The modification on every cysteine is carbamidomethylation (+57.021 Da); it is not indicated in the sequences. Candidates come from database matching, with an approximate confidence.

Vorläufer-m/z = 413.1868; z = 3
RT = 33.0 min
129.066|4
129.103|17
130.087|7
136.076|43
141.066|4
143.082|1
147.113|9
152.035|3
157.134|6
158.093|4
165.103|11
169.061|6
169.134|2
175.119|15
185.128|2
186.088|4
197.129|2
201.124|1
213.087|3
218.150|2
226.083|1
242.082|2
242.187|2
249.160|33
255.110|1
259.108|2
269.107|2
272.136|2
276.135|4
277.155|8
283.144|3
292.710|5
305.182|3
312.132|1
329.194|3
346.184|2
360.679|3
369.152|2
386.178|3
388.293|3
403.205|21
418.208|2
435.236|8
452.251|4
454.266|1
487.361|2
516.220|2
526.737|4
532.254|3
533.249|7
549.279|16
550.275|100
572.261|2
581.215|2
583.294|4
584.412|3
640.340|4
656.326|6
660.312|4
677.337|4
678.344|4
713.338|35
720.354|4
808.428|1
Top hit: GQGGSMHMFSAK - very likely
Modifications: none
Error: +0.5 ppm
Backbone bonds with an ion: 7 of 11
Species: Chlamydomonas reinhardtii
Assigned peaks:
129.103: y1-H2O
130.087: y1-NH3
147.113: y1
158.093: a2
169.061: b2-NH3
186.088: b2
201.124: y2-NH3
218.150: y2
226.083: b3-NH3
283.144: y5-H2O 2+
305.182: y3
360.679: y6 2+
369.152: b5-H2O
452.251: y4
526.737: y10 2+
583.294: y5
720.354: y6

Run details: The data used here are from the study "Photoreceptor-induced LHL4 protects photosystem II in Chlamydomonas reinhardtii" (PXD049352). Sampled organism(s): Chlamydomonas reinhardtii. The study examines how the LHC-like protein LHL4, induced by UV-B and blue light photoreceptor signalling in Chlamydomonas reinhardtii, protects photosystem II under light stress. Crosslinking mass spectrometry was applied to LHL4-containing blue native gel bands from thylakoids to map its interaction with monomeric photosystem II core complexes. The sample was digested using trypsin. Acquisition instrument: Orbitrap Exploris 480.